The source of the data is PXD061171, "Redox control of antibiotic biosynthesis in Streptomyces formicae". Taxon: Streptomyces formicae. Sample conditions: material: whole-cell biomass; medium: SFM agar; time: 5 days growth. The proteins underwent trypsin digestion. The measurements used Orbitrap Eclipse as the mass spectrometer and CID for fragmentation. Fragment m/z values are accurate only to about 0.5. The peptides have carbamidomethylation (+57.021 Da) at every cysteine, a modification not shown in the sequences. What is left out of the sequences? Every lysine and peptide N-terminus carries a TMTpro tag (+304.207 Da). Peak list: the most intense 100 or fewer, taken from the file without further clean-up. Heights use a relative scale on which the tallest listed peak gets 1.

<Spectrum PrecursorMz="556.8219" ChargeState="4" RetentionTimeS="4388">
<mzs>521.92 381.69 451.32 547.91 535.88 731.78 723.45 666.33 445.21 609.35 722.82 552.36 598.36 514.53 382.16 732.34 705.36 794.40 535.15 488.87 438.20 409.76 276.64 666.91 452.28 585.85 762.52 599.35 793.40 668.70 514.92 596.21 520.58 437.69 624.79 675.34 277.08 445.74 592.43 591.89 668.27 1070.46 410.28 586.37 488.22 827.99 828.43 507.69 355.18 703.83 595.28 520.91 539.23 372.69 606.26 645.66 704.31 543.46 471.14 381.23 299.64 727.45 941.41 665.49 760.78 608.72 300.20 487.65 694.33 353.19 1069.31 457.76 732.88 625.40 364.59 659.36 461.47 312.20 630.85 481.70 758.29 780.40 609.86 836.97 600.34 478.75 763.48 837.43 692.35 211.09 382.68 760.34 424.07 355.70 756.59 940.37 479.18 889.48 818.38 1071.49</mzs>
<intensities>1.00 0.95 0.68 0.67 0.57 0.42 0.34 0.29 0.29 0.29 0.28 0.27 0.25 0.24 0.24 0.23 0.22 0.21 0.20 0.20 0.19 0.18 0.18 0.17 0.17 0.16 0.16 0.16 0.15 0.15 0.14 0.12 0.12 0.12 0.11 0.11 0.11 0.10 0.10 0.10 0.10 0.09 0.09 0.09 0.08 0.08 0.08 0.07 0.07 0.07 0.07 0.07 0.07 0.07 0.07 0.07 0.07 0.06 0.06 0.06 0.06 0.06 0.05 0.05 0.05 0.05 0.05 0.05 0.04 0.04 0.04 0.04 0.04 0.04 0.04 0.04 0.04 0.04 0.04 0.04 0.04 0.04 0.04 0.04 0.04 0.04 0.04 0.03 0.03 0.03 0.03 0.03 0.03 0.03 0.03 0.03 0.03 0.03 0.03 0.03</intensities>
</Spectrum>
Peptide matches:
- DDAVLASNTSAIPITK: 99%
Formula: C85[13C]14H168N20[15N]4O32
Precursor error: -1.0 ppm
Neutral mass: 2223.258 Da
Order taken from the database: D1-D2, N8-T9, S10-A11
Fragment matches:
451.32  y1+
552.36  y2+
276.64  y2++
665.49  y3+
762.52  y4+
381.69  y4++
624.79  y9++
668.70  y10++
535.15  b2+
606.26  b3+
705.36  b4+
818.38  b5+
889.48  b6+
596.21  b9++
675.34  b11++
731.78  b12++
666.33  b11-H2O++
827.99  b14-H2O++
452.28  y1+ 13C
763.48  y4+ 13C